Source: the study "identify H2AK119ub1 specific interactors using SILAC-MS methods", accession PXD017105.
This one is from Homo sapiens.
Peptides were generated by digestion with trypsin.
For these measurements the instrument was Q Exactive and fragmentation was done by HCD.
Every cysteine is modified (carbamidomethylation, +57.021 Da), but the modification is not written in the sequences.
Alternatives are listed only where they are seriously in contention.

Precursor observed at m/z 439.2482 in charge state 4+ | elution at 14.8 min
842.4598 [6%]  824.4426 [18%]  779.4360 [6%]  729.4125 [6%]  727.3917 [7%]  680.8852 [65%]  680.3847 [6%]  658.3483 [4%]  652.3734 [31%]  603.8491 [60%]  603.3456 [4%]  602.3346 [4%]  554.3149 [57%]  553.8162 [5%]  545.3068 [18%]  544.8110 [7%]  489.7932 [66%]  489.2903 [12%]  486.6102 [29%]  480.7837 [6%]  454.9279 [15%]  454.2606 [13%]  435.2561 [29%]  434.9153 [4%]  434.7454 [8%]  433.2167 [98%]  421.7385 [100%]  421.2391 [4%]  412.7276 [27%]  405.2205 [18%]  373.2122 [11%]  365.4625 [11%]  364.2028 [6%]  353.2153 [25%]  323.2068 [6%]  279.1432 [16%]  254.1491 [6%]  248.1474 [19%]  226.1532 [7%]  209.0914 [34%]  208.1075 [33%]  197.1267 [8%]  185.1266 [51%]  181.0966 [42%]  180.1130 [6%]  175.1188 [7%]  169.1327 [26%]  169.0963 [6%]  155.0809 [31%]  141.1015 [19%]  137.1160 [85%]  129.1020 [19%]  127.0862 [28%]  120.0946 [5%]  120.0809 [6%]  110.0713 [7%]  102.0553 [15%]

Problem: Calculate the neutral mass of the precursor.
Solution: The neutral mass is 1752.964 Da, from (m/z − 1.00728) × 4.

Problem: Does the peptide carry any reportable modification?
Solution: Yes, record a heavy SILAC label on K9, a heavy SILAC label on R12 and a heavy SILAC label on R16.

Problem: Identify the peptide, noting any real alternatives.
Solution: {"QPAPGPVEK(+8)PPR(+10)EPAR(+10)": 0.99}

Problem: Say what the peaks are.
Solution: 102.0553 is immonium E, 127.0862 is internal PG-28, 141.1015 is internal PA-28, 155.0809 is internal PG, 169.0963 is internal PA, 169.1327 is internal PV-28, 185.1266 is y1, 197.1267 is internal PV, 208.1075 is b2-18, 209.0914 is b2-17, 254.1491 is internal GPV, 279.1432 is b3-18, 353.2153 is y3, 373.2122 is y6^2, 421.7385 is y7^2, 433.2167 is b5-18, 434.7454 is precursor-18^4, 435.2561 is y11^3, 454.2606 is y12^3, 480.7837 is y8-18^2, 486.6102 is y13^3, 489.7932 is y8^2, 545.3068 is y9-18^2, 554.3149 is y9^2, 603.8491 is y10^2, 652.3734 is y11^2, 658.3483 is internal PPR(+10)EPA, 680.8852 is y12^2, 729.4125 is y13^2

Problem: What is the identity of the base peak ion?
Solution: m/z 421.7385 is due to y7^2, that is, the last 7 residues (PPREPAR), charge 2+.

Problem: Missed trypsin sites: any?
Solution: It has none.